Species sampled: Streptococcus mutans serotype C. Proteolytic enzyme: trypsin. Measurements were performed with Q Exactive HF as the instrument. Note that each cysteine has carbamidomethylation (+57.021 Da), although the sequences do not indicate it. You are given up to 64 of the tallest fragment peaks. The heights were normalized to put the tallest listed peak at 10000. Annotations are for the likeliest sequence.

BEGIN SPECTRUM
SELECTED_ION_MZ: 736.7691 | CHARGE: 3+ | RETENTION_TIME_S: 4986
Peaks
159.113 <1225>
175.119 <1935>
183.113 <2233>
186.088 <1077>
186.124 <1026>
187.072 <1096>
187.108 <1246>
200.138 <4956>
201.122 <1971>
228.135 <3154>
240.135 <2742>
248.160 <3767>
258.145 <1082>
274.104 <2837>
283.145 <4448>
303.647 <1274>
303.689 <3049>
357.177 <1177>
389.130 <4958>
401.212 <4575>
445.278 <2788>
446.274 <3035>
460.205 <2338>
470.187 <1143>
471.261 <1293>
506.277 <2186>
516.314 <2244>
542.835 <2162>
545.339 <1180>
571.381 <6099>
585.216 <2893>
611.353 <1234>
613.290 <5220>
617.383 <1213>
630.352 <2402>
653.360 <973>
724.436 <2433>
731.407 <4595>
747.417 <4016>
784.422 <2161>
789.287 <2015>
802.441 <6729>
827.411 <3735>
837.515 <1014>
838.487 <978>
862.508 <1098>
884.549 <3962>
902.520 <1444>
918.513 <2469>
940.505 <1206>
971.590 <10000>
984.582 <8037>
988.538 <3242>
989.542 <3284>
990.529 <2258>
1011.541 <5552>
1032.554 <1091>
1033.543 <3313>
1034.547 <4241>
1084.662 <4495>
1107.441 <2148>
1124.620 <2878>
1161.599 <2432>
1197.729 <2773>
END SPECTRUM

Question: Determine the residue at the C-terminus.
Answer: K, lysine.

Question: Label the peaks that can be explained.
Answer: 248.160 y2; 571.381 y5; 884.549 y8; 971.590 y9; 1084.662 y10; 542.835 y10++; 1197.729 y11; 862.508 y17++; 228.135 b2; 357.177 b3; 827.411 b8; 940.505 b9; 1011.541 b10; 506.277 b10++; 1124.620 b11; 200.138 a2; 240.135 internal ISG-H2O; 258.145 internal ISG; 401.212 internal SGQK

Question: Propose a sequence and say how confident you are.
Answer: NLEKAAAELALISGQKPLITK
P(correct): 99%
Looks chimeric with: SGETEDSTIADISVATNAGQIK [z=3] - 274.104 b3; 445.278 y4; 516.314 y5; 630.352 y6; 802.441 y8; 988.538 y10